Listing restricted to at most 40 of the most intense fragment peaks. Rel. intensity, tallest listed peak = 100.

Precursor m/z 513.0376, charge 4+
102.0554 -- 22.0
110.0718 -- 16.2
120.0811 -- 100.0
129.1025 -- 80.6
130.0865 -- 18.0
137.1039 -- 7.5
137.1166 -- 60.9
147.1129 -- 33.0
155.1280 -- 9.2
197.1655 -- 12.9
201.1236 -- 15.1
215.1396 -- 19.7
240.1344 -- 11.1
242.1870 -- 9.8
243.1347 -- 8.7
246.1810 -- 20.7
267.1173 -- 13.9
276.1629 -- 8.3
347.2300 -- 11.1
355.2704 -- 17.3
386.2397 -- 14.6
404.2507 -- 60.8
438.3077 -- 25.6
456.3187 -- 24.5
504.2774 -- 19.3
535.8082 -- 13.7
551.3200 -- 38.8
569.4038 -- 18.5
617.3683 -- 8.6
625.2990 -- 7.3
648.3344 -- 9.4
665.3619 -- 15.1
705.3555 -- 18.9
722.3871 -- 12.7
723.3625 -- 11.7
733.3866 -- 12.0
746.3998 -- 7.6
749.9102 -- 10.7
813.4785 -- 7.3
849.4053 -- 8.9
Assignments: y(1) +K = 147.1129, y(2) +V = 246.1810, y(3) +T = 347.2300, y(4) +G = 404.2507, y(5) +F = 551.3200, y(5)++ = 276.1629, y(6) +N = 665.3619, y(7) +G = 722.3871, b(2) +KL = 242.1870, b(3) +L = 355.2704, b(4) +T = 456.3187, b(5) +L = 569.4038, b(7) +ED = 813.4785, b(9)++ +KE = 535.8082, b(14)++ = 749.9102, y(1)-H2O = 129.1025, y(1)-NH3 = 130.0865, y(4)-H2O = 386.2397, y(6)-NH3 = 648.3344, y(7)-NH3 = 705.3555, y(9)-NH3 = 849.4053, b(4)-H2O = 438.3077, internal-TV = 201.1236, internal-LT = 215.1396, internal-LE = 243.1347, imm E = 102.0554, imm F = 120.0811
Rank 1: KLLTLEDKELGSGNFGTVK, probability 99%
Error: +2.9 ppm | Intensity explained: 76% | Backbone bonds with an ion: 13 of 18 | From protein: Tyrosine-protein kinase SYK (SYK, P43405) | Protein positions: 368-386 | Organism: Homo sapiens

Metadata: Sample origin: Homo sapiens. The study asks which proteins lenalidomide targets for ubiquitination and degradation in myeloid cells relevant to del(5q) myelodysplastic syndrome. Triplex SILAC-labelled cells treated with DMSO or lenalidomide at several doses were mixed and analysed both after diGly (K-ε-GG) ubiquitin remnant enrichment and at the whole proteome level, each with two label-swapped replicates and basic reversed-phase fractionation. Experimental condition: extract: whole proteome; method: triplex SILAC (light/medium/heavy), basic reversed-phase fractionation, Q Exactive; silac mix: light DMSO, medium lenalidomide 1 uM, heavy lenalidomide 10 uM; fraction: 10. For digestion, trypsin was used. Fragment ions were generated by HCD.